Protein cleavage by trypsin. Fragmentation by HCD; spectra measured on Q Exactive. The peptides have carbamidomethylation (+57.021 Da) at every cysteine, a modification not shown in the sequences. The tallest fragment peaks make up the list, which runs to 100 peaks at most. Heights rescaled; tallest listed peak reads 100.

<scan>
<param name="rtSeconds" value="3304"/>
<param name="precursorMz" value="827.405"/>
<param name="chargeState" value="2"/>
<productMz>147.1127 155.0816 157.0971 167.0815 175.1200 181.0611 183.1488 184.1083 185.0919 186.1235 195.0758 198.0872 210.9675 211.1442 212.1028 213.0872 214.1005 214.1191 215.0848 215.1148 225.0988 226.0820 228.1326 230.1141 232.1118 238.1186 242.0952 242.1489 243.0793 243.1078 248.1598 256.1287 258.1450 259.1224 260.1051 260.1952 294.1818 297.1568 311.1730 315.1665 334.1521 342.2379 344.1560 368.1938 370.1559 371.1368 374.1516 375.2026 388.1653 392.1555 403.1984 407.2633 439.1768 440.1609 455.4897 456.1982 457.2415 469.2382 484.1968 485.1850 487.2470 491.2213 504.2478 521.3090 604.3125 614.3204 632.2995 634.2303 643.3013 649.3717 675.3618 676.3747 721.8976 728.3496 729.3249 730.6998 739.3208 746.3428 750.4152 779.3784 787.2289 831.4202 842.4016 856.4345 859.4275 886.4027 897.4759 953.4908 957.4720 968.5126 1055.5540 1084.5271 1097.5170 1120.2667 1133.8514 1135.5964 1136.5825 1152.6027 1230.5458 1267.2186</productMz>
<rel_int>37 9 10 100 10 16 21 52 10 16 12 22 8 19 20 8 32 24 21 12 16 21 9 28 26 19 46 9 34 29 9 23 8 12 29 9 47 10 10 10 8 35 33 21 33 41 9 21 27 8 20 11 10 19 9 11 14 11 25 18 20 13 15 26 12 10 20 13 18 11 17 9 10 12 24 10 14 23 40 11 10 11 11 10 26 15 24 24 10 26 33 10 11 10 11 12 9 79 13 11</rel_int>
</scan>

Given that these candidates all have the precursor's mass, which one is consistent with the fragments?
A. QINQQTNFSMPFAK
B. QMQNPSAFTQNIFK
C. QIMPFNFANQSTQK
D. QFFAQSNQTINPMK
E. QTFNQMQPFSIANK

B. Matched b and y ion counts: 2 for A, 12 for B, 2 for C, 2 for D and 3 for E.

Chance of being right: 99%
Explained peaks: 147.1127 y1 | 294.1818 y2 | 407.2633 y3 | 521.3090 y4 | 649.3717 y5 | 750.4152 y6 | 897.4759 y7 | 968.5126 y8 | 1055.5540 y9 | 1152.6027 y10 | 260.1051 b2 | 388.1653 b3 | 242.0952 b2-H2O | 243.0793 b2-NH3 | 370.1559 b3-H2O | 371.1368 b3-NH3 | 484.1968 b4-H2O | 485.1850 b4-NH3 | 739.3208 b7-H2O | 232.1118 a2 | 238.1186 internal-PSA-H2O | 256.1287 internal-PSA | 344.1560 internal-TQN | 374.1516 internal-MQN | 375.2026 internal-NIF | 403.1984 internal-PSAF | 457.2415 internal-TQNI | 491.2213 internal-FTQN | 504.2478 internal-PSAFT | 632.2995 internal-PSAFTQ